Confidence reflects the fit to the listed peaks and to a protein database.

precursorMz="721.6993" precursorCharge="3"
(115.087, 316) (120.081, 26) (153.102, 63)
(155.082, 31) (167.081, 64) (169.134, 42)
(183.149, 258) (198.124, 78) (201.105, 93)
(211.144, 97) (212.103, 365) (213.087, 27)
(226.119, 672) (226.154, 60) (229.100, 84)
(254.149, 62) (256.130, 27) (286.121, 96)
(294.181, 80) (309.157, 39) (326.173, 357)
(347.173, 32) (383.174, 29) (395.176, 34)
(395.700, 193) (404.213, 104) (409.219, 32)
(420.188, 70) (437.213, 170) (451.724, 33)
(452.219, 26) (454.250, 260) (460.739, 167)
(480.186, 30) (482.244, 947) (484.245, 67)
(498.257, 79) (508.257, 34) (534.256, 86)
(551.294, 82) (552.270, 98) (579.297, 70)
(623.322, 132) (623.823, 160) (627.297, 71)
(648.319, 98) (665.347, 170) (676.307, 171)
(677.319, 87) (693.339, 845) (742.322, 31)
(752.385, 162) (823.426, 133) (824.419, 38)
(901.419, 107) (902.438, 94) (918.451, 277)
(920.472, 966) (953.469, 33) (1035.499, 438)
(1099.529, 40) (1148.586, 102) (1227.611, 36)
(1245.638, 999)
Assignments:
294.181  y2 +FK
552.270  y4 +EE
665.347  y5 +L
752.385  y6 +S
823.426  y7 +A
920.472  y8 +P
460.739  y8(2+)
1035.499  y9 +D
1148.586  y10 +I
1245.638  y11 +P
623.322  y11(2+)
229.100  b2 +PM
286.121  b3 +G
383.174  b4 +P
482.244  b5 +V
579.297  b6 +P
693.339  b7 +N
918.451  b9 +PQ
534.256  y4-H2O
648.319  y5-NH3
676.307  b7-NH3
901.419  b9-NH3
201.105  a2
454.250  a5
155.082  internal GP
183.149  internal PI-CO
198.124  internal PQ-CO
211.144  internal PI
212.103  internal PN
213.087  internal DP
226.119  internal PQ
254.149  internal GPV
256.130  internal PAS
309.157  internal PNP
326.173  internal PID
437.213  internal PNPQ
498.257  internal PASLE
627.297  internal PASLEE
120.081  immonium F
623.823  y11(2+) iso1
Top hit: PMGPVPNPQPIDPASLEEFK - 0.99
PTMs: none
Precursor mass error: +2.0 ppm
Matched intensity: 85%
Protein match: Plasmalemma vesicle-associated protein (PLVAP, Q9BX97)
Precursor neutral mass: 2162.076 Da
Residues whose order the peaks leave open: P1-M2, P8-Q9, F19-K20

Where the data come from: The sample under study is from Homo sapiens. The proteins had been digested by trypsin. Fragmentation type: HCD.